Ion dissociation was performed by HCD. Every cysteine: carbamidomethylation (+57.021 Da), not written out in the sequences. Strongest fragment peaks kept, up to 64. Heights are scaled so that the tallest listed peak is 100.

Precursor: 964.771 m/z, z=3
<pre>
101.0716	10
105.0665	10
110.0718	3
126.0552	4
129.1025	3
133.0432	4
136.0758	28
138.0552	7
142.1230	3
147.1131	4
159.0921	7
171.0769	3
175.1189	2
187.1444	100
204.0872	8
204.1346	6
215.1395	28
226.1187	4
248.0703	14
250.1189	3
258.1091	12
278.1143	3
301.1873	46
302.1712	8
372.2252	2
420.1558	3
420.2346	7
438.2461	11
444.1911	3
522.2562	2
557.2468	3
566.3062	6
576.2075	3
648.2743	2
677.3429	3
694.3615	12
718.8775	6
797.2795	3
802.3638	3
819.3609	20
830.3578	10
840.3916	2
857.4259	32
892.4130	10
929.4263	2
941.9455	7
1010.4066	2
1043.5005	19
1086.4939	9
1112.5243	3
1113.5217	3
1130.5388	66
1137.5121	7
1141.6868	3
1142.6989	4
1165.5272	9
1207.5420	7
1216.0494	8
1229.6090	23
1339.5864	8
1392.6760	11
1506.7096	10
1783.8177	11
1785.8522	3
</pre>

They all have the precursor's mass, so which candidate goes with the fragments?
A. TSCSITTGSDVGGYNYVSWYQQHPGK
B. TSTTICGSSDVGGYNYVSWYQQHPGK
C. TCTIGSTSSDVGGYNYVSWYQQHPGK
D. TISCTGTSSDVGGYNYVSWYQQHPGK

Chosen: D (TISCTGTSSDVGGYNYVSWYQQHPGK). Matched b and y ion counts: 17 for A, 18 for B, 18 for C and 23 for D.

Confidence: secure
Marked peaks:
147.1131 → y1
204.1346 → y2
301.1873 → y3
438.2461 → y4
566.3062 → y5
694.3615 → y6
857.4259 → y7
1043.5005 → y8
522.2562 → y8^2+
1130.5388 → y9
1229.6090 → y10
1392.6760 → y11
1506.7096 → y12
1783.8177 → y15
892.4130 → y15^2+
941.9455 → y16^2+
1086.4939 → y19^2+
1165.5272 → y21^2+
1216.0494 → y22^2+
1339.5864 → y24^2+
215.1395 → b2
302.1712 → b3
1010.4066 → b10
129.1025 → y1-H2O
420.2346 → y4-H2O
677.3429 → y6-NH3
1112.5243 → y9-H2O
1113.5217 → y9-NH3
1207.5420 → y22-NH3^2+
444.1911 → b4-H2O
187.1444 → a2
248.0703 → int(SC)
250.1189 → int(YN-CO)
278.1143 → int(YN)
420.1558 → int(CTGT)
557.2468 → int(YQQH)
101.0716 → Q immonium
110.0718 → H immonium
133.0432 → C(cam) immonium
136.0758 → Y immonium
159.0921 → W immonium